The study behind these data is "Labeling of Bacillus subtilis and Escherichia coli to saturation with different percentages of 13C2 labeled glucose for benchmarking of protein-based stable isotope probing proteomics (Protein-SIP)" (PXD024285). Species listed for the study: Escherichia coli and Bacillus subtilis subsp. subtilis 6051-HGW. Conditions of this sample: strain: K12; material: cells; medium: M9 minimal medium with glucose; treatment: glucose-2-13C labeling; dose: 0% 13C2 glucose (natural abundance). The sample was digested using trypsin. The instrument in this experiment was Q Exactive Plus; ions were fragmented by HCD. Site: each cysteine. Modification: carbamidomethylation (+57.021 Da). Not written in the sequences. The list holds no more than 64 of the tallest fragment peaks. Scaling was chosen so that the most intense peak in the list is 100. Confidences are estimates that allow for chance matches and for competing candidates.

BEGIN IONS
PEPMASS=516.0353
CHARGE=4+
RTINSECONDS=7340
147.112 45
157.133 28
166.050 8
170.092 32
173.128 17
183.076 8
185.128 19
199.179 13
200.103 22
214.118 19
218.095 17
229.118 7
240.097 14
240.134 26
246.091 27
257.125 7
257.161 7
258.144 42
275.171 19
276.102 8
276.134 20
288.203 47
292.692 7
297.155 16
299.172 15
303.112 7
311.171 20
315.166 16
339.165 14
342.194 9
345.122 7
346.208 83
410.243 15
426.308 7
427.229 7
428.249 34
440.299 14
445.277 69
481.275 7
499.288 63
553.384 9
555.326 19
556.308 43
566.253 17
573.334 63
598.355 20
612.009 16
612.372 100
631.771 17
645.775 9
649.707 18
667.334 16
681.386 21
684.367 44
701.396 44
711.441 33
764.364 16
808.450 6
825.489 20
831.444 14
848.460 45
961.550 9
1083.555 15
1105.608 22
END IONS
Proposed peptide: ADKIAIVNMGSLFQQVAQK - 99%
Monoisotopic mass: 2060.1088 Da
Precursor mass error: +1.6 ppm
Matched intensity: 73%
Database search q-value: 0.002
Precursor neutral mass: 2060.112 Da
Order not fixed by the main ion series: A1-K3, G10-S11
Peak annotations: y1 147.112; y2 275.171; y3 346.208; y4 445.277; y5 573.334; y6 701.396; y7 848.460; y8 961.550; y8²⁺ 481.275; y10 1105.608; b3 315.166; b4 428.249; b5 499.288; b6 612.372; b7 711.441; b8 825.489; y2-H2O 257.161; y2-NH3 258.144; y5-NH3 556.308; y6-NH3 684.367; y7-NH3 831.444; y12-NH3²⁺ 667.334; b3-H2O 297.155; b4-H2O 410.243; b8-NH3 808.450; b11-NH3 1083.555; internal IA-CO 157.133; internal IA 185.128; internal AQ 200.103; internal VN 214.118; internal NM-CO 218.095; internal NM 246.091; internal QQ 257.125; internal MGS 276.102; internal FQ 276.134; internal QVA 299.172; internal NMG 303.112; internal KIAI 426.308; internal QQVA 427.229